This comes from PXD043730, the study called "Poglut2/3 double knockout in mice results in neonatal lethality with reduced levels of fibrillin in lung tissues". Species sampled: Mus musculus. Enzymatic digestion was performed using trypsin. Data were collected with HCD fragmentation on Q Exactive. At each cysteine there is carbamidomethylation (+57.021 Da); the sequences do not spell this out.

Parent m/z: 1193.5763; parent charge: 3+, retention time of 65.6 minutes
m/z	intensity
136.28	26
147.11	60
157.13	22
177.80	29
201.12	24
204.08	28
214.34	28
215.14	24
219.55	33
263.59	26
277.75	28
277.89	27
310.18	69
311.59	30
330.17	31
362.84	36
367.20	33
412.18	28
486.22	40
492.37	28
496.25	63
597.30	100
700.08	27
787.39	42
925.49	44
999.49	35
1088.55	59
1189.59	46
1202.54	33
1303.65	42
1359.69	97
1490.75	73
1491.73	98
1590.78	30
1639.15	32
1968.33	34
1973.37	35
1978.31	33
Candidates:
  IESSSPSVTEGQTLDLNCAVMGLTYTQVTWYK: 0.90
Mods: only the fixed ones
Elemental formula: C156H244N38O54S2
Bond coverage: 12 of 31
Protein's organism: Mus musculus
Precursor neutral mass: 3577.707 Da
Fragment assignments:
mz,ion
147.11,y(1)
310.18,y(2)
496.25,y(3)
597.30,y(4)
925.49,y(7)
1088.55,y(8)
1189.59,y(9)
1359.69,y(11)
1490.75,y(12)
330.17,b(3)
787.39,b(8)
1202.54,b(12)
486.22,b(5)-H2O
215.14,a(2)
201.12,VT internal